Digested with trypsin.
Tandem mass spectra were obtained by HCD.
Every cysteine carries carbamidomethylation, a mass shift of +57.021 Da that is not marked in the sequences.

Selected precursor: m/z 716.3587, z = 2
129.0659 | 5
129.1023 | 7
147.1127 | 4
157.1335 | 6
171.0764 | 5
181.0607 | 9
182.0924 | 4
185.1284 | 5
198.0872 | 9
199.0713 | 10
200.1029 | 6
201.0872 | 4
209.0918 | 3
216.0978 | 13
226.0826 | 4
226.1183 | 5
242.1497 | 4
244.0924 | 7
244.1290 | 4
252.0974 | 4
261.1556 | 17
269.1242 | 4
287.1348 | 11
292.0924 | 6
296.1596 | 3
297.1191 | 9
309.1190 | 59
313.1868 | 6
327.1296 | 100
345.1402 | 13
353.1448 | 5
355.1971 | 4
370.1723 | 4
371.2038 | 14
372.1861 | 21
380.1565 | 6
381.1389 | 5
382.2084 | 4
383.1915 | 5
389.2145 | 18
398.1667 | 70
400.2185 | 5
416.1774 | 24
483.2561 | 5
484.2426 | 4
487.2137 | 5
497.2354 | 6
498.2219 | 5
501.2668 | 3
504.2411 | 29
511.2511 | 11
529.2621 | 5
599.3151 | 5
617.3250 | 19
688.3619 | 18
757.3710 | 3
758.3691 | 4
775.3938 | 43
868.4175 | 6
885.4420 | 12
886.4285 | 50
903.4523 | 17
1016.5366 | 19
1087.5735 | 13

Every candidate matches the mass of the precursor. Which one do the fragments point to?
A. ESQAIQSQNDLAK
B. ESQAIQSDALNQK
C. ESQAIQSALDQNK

Answer: C, ESQAIQSALDQNK. For the b and y ions, the match counts are 9 for A, 10 for B and 13 for C.

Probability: 99%
Peak identities: y1 147.1127, y2 261.1556, y3 389.2145, y4 504.2411, y5 617.3250, y6 688.3619, y7 775.3938, y8 903.4523, y9 1016.5366, y10 1087.5735, b3 345.1402, b4 416.1774, b5 529.2621, y1-H2O 129.1023, y2-NH3 244.1290, y3-H2O 371.2038, y3-NH3 372.1861, y4-NH3 487.2137, y5-H2O 599.3151, y7-NH3 758.3691, y8-H2O 885.4420, y8-NH3 886.4285, b2-H2O 199.0713, b3-H2O 327.1296, b4-H2O 398.1667, b5-H2O 511.2511, a5 501.2668, int. AI-CO 157.1335, int. AI 185.1284, int. SQ-H2O 198.0872, int. QA 200.1029, int. SQ 216.0978, int. IQ 242.1497, int. DQ 244.0924, int. SQA-H2O 269.1242, int. SQA 287.1348, int. QAI 313.1868, int. SQAI 400.2185